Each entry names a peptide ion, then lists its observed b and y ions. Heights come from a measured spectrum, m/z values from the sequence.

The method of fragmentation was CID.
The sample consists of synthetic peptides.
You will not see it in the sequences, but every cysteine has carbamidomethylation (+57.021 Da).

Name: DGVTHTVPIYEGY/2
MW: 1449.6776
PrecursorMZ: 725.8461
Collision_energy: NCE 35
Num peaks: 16
239.103 6 y2
368.145 7 y3
531.209 30 y4
542.277 10 b10 2+
606.798 39 b11 2+
611.278 1 b6
635.309 56 b12 2+
644.293 2 y5
710.347 97 b7
741.345 100 y6
807.400 2 b8
920.484 59 b9
1083.547 34 b10
1179.568 2 y10
1212.589 23 b11
1269.611 7 b12

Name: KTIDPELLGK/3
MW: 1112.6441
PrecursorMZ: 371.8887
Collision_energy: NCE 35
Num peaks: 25
147.113 13 y1
159.113 2 y3 2+
204.134 30 y2
215.655 22 y4 2+
229.634 15 b4 2+
230.150 12 b2
278.160 10 b5 2+
280.176 13 y5 2+
317.218 69 y3
328.703 88 y6 2+
342.682 59 b6 2+
343.234 42 b3
386.216 8 y7 2+
399.224 31 b7 2+
430.302 100 y4
442.758 8 y8 2+
455.766 25 b8 2+
458.261 64 b4
484.277 9 b9 2+
493.282 6 y9 2+
555.314 12 b5
559.345 5 y5
656.398 5 y6
684.356 31 b6
797.440 10 b7

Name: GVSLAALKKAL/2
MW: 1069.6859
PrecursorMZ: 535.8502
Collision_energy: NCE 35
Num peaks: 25
157.097 3 b2
203.139 10 y2
244.129 10 b3
322.229 2 y6 2+
331.234 18 y3
357.213 9 b4
357.747 5 y7 2+
370.737 6 b8 2+
414.289 22 y8 2+
428.250 11 b5
434.784 9 b9 2+
457.805 100 y9 2+
459.329 24 y4
470.303 52 b10 2+
499.287 16 b6
507.340 10 y10 2+
572.413 21 y5
612.372 15 b7
643.450 46 y6
714.487 52 y7
740.466 5 b8
827.571 9 y8
868.561 31 b9
914.603 12 y9
939.599 3 b10

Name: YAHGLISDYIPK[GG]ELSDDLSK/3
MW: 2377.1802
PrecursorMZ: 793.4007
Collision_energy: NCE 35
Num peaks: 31
347.229 1 y3
372.167 1 b3
462.256 2 y4
510.743 2 b9 2+
542.272 2 b5
567.285 1 b10 2+
574.793 3 y9 2+
615.811 1 b11 2+
623.320 100 y10 2+
655.356 2 b6
664.315 3 y6
679.862 6 y11 2+
736.880 3 b12 2+
742.388 1 b7
761.393 2 y12 2+
777.399 4 y7
857.415 3 b8
857.944 2 b14 2+
862.423 2 y14 2+
901.460 1 b15 2+
906.441 3 y8
918.965 2 y15 2+
958.973 1 b16 2+
975.507 1 y16 2+
1004.018 4 y17 2+
1016.487 1 b17 2+
1020.479 10 b9
1072.547 1 y18 2+
1116.545 2 b19 2+
1133.563 24 b10
1245.632 15 y10

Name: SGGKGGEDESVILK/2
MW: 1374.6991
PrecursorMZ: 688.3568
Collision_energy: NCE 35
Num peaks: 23
260.197 15 y2
330.177 8 b4
373.281 13 y3
387.199 6 b5
444.220 4 b6
452.686 2 b10 2+
472.349 4 y4
502.220 3 b11 2+
559.381 15 y5
573.263 10 b7
587.819 14 y11 2+
615.304 2 b13 2+
616.330 26 y12 2+
644.841 7 y13 2+
803.451 16 y7
817.332 9 b9
904.364 7 b10
932.494 8 y8
989.515 26 y9
1003.433 33 b11
1046.536 100 y10
1116.517 40 b12
1229.601 21 b13

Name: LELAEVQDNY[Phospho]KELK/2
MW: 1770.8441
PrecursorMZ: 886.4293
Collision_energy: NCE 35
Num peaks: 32
260.197 6 y2
356.218 8 b3
389.239 3 y3
427.255 11 b4
495.221 3 y7 2+
517.334 13 y4
556.298 14 b5
559.250 3 y8 2+
608.784 13 y9 2+
655.366 25 b6
673.305 10 y10 2+
692.313 10 b11 2+
708.824 62 y11 2+
756.835 31 b12 2+
760.364 11 y5
765.366 100 y12 2+
783.425 12 b7
813.377 22 b13 2+
829.887 29 y13 2+
874.407 64 y6
898.452 8 b8
989.434 42 y7
1012.495 6 b9
1117.493 12 y8
1216.561 52 y9
1255.524 8 b10
1345.604 8 y10
1383.619 6 b11
1416.641 10 y11
1512.662 20 b12
1529.725 2 y12
1625.746 13 b13

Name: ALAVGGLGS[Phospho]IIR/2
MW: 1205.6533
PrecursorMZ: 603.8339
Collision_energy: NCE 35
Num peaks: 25
175.119 5 y1
185.128 9 b2
256.166 31 b3
288.203 12 y2
355.234 24 b4
369.699 2 y6 2+
398.210 4 y7 2+
401.287 10 y3
412.255 12 b5
426.721 14 y8 2+
469.277 70 b6
476.255 38 y9 2+
511.773 56 y10 2+
568.285 17 y4
582.361 45 b7
625.307 40 y5
639.382 7 b8
738.391 12 y6
795.412 33 y7
806.381 1 b9
852.434 100 y8
919.465 2 b10
951.502 25 y9
1022.539 15 y10
1032.549 13 b11

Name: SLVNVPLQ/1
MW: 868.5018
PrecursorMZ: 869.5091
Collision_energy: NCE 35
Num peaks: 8
357.213 100 y3
414.235 6 b4
456.282 7 y4
513.303 52 b5
570.325 7 y5
610.356 3 b6
669.393 4 y6
723.440 21 b7

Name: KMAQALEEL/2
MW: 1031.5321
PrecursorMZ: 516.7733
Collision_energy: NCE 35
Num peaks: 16
260.143 6 b2
261.145 24 y2
322.183 1 b6 2+
331.180 12 b3
386.705 22 b7 2+
390.187 35 y3
451.226 57 b8 2+
459.238 29 b4
503.271 21 y4
530.276 25 b5
574.308 24 y5
643.360 96 b6
702.367 14 y6
772.402 100 b7
773.404 48 y7
901.445 90 b8